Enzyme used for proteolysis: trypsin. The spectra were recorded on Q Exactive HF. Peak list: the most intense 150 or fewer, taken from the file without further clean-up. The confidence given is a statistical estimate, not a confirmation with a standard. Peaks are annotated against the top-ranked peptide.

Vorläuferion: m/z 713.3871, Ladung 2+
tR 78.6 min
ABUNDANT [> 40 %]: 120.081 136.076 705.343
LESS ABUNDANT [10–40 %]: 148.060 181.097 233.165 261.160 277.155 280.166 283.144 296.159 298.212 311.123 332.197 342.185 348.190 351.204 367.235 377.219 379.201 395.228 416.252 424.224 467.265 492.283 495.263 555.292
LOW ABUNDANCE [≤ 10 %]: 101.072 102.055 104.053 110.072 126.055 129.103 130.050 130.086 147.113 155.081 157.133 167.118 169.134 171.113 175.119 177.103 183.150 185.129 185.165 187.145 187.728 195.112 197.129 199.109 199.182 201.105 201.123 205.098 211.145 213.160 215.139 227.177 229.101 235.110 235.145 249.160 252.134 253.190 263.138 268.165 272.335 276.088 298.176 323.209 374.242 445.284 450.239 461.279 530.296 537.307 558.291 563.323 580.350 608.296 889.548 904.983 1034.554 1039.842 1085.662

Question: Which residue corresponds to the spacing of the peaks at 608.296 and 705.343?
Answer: The match is proline (P): gap 97.047, residue mass 97.053.

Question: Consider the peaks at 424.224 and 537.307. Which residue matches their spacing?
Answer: The distance between the peaks is 113.083, which fits the residue mass of leucine or isoleucine (L/I), 113.084.

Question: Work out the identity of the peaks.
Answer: [(148.06, "y(1) +E"), (311.12, "y(2) +Y"), (608.30, "y(5) +PTV"), (705.34, "y(6) +P"), (261.16, "b(2) +LF"), (424.22, "b(3) +Y"), (537.31, "b(4) +L"), (130.05, "y(1)-H2O"), (233.17, "a(2)"), (157.13, "internal LA-CO"), (167.12, "internal PP-CO"), (171.11, "internal PT-CO"), (181.10, "internal PT-H2O"), (183.15, "internal LP-CO"), (185.13, "internal LA"), (195.11, "internal PP"), (199.11, "internal PT"), (201.12, "internal TV"), (211.15, "internal LP"), (235.15, "internal VY-CO"), (249.16, "internal YL-CO"), (263.14, "internal VY"), (277.16, "internal YL"), (280.17, "internal PTV-H2O"), (296.16, "internal PPT"), (298.18, "internal PTV"), (298.21, "internal LAL"), (348.19, "internal YLA"), (395.23, "internal PPTV"), (461.28, "internal YLAL"), (495.26, "internal FYLA"), (558.29, "internal PPTVY"), (102.06, "E immonium"), (120.08, "F immonium"), (136.08, "Y immonium")]

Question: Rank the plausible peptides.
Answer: LFYLALPPTVYE
Reliability: confident

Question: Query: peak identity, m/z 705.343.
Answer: That's y(6) at m/z 705.343, in other words the last 6 residues (PPTVYE), charge 1+.

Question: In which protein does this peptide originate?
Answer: Glucose-6-phosphate 1-dehydrogenase 2 (G6pd2, P97324), residues 137 to 148; the same sequence is also encoded elsewhere (other genes: 1).

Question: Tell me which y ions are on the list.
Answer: y1, y2, y5 and y6.

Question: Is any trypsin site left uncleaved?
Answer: No.